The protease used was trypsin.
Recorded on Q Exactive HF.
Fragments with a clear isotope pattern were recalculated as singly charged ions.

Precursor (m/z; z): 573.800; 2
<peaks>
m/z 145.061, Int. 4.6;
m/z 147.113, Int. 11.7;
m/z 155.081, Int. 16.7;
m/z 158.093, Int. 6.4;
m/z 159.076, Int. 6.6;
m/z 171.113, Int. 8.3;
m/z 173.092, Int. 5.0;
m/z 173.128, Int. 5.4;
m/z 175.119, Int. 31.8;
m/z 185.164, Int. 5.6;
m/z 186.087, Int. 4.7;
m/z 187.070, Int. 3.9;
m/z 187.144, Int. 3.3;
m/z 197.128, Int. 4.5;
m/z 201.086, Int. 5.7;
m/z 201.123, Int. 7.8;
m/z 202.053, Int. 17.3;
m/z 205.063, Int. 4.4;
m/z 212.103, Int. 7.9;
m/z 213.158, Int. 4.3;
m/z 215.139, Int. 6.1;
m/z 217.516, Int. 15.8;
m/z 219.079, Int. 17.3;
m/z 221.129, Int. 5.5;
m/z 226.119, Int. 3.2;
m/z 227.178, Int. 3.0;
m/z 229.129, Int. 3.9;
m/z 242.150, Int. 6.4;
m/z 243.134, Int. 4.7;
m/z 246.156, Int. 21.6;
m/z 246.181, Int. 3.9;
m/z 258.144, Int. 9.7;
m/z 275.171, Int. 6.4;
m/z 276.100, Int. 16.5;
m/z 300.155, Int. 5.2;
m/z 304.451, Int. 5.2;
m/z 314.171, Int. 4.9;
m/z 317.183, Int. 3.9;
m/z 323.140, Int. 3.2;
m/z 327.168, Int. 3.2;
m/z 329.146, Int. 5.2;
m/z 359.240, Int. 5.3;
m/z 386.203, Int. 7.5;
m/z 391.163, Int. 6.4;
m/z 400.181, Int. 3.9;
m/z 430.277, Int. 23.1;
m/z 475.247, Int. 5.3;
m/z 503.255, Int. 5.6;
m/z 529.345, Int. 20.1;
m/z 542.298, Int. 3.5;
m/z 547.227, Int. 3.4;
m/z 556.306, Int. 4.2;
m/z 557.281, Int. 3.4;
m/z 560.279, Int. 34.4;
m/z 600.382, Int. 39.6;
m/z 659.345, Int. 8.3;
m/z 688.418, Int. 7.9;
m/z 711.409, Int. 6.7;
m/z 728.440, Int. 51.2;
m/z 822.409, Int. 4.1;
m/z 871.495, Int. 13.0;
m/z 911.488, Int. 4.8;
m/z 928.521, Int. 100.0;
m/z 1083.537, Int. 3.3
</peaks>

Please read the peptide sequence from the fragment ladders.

With a charge of 2+, the precursor at m/z 573.800 amounts to 1145.585 Da as a neutral molecule.

y ladder as read from the C-terminus, with water plus a proton (19.018) as the base:
y1 175.119: +156.101 = R
y2 246.156: +71.037 = A
y3 359.240: +113.084 = L/I
y4 430.277: +71.037 = A
y5 529.345: +99.068 = V
y6 600.382: +71.037 = A
y7 728.440: +128.058 = Q
y8 871.495: +143.055 = E(+14.02)
y9 928.521: +57.026 = G
Difference between MH+ and the last y ion: 218.07 = possibly A + M(+15.99), or M + S (order not shown)

b series, reading in from the N-terminus, initial value a proton (1.007):
b2 219.079: +218.072 = possibly A + M(+15.99), or M + S (order not shown)
b3 276.100: +57.021 = G

Result: {218.072}GE(+14.02)QAVALAR, incomplete where a mass is shown. Mass does not tell L from I, so L stands for either.

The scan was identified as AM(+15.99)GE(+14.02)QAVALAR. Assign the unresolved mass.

218.072 Da is AM(+15.99), whose residues add up to 218.073.
Whole peptide: calculated 1145.586 Da, measured 1145.585.

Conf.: fairly confident, 90%
Ion assignments:
m/z 175.119: y1
m/z 246.156: y2
m/z 359.240: y3
m/z 430.277: y4
m/z 529.345: y5
m/z 600.382: y6
m/z 728.440: y7
m/z 871.495: y8
m/z 928.521: y9
m/z 219.079: b2
m/z 276.100: b3
m/z 158.093: y1-NH3
m/z 229.129: y2-NH3
m/z 711.409: y7-NH3
m/z 911.488: y9-NH3
m/z 155.081: b2-CH4SO
m/z 212.103: b3-CH4SO
m/z 171.113: int AV
m/z 173.092: int GE(+14.02)-CO
m/z 201.086: int GE(+14.02)
m/z 205.063: int M(+15.99)G
m/z 242.150: int AVA
m/z 329.146: int GE(+14.02)Q
m/z 400.181: int GE(+14.02)QA